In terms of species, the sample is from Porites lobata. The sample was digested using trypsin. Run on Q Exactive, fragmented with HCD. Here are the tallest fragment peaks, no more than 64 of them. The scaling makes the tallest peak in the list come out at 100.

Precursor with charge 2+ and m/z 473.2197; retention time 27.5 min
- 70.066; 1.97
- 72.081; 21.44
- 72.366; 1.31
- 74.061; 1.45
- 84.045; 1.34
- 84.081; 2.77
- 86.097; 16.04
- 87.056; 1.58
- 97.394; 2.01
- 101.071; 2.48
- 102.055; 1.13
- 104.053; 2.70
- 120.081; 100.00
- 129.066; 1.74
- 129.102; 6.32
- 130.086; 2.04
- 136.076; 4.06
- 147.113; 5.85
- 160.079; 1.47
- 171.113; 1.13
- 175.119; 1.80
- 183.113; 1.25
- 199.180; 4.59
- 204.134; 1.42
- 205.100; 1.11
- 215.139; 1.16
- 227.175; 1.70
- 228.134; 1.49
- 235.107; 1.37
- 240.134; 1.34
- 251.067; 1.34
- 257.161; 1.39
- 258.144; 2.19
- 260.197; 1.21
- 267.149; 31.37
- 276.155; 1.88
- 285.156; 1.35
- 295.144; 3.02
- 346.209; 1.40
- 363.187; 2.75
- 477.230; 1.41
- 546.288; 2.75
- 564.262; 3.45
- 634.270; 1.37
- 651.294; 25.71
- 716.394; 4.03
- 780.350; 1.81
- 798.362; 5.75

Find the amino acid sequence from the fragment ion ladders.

Precursor (2+) at m/z 473.2197: neutral mass 944.425 Da.

Take water plus a proton (19.018) as the start and read the y series from the C-terminus:
y1 147.113: +128.095 = K
y2 276.155: +129.042 = E
y3 363.187: +87.032 = S
y4 477.230: +114.043 = N
y5 564.262: +87.032 = S
y6 651.294: +87.032 = S
y7 798.362: +147.068 = F
From the last y ion up to MH+: 147.07 = F

The matched sequence, FFSSNSEK, has a theoretical mass of 944.424 Da.

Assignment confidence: 99%
Fragment assignments: 120.081: imm F | 267.149: a2 | 651.294: y6 | 129.102: y1-18 | 147.113: y1 | 798.362: y7 | 564.262: y5 | 295.144: b2 | 84.081: imm K-17 | 363.187: y3 | 258.144: y2-18 | 130.086: y1-17 | 276.155: y2 | 780.350: y7-18 | 87.056: imm N | 477.230: y4 | 634.270: y6-17 | 235.107: internal-FS | 84.045: imm E-18 | 102.055: imm E